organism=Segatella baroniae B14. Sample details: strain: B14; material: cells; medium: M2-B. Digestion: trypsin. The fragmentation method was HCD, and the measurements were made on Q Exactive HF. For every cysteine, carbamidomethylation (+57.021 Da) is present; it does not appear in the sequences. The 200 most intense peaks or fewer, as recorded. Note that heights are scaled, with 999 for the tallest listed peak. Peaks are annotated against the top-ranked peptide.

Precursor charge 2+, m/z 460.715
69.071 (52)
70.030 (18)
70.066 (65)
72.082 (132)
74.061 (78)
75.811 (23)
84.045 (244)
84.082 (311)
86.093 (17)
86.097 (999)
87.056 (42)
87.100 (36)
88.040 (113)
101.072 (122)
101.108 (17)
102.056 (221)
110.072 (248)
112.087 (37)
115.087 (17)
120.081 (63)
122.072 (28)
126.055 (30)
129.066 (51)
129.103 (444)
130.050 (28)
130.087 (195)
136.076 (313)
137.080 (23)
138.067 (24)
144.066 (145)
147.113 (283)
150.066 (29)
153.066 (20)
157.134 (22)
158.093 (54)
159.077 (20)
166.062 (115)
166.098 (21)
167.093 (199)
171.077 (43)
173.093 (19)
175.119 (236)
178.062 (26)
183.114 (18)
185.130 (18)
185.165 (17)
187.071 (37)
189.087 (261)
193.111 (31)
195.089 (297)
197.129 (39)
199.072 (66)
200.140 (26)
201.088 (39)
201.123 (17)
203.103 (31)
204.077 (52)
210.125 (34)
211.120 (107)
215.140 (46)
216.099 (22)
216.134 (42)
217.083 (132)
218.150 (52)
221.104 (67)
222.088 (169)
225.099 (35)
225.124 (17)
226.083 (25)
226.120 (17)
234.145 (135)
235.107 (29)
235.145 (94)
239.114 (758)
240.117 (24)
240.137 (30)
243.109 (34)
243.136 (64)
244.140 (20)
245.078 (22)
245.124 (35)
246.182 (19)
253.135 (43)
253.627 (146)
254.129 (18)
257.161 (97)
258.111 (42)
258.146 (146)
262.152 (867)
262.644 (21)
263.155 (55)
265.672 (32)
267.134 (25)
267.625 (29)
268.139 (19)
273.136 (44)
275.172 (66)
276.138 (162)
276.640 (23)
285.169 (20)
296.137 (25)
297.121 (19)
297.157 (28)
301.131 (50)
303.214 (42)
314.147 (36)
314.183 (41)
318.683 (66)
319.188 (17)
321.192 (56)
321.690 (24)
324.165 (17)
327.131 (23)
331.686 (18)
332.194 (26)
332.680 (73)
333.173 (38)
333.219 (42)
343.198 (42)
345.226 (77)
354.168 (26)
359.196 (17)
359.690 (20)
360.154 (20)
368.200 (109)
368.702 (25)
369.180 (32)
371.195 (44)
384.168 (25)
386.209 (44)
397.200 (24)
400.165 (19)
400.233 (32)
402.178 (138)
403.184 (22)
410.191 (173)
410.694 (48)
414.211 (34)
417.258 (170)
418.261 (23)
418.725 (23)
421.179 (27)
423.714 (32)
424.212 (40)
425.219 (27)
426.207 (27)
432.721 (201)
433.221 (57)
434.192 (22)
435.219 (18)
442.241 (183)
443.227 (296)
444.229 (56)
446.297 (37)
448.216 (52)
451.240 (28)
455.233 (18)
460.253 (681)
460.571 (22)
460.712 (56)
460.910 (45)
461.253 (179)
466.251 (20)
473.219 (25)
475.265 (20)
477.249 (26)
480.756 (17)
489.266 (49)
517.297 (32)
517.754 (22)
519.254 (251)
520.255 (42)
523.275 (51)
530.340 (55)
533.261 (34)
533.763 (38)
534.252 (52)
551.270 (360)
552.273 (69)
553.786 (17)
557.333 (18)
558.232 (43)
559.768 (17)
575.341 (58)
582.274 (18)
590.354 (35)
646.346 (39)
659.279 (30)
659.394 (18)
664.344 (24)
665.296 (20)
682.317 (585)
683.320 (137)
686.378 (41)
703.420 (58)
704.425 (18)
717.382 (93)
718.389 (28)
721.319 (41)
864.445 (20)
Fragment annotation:
175.119: y1
262.152: y2
448.216: y4
519.254: y5
682.317: y6
410.191: y7^2
239.114: b2
402.178: b3
473.219: b4
659.279: b6
158.093: y1-NH3
244.140: y2-H2O
245.124: y2-NH3
360.154: y3-NH3
216.099: y4-NH3^2
665.296: y6-NH3
221.104: b2-H2O
384.168: b3-H2O
74.061: a1
211.120: a2
258.111: int(AAD)
88.040: D immonium
110.072: H immonium
112.087: R-NH3 immonium
136.076: Y immonium
137.080: Y immonium iso1
240.117: b2 iso1
263.155: y2 iso1
403.184: b3 iso1
410.694: y7^2 iso1
520.255: y5 iso1
683.320: y6 iso1
Rank 1: THYAADSR
Conf.: confident
Chemical formula: C38H57N13O14
Calculated mass: 919.4148 Da
Bond coverage: 6 of 7
Protein match: Outer membrane protein beta-barrel domain-containing protein (PBR_0800, D8E0H5)
Residues: 399-406
Protein's organism: Segatella baroniae
Stretches of unproven order: A5-D6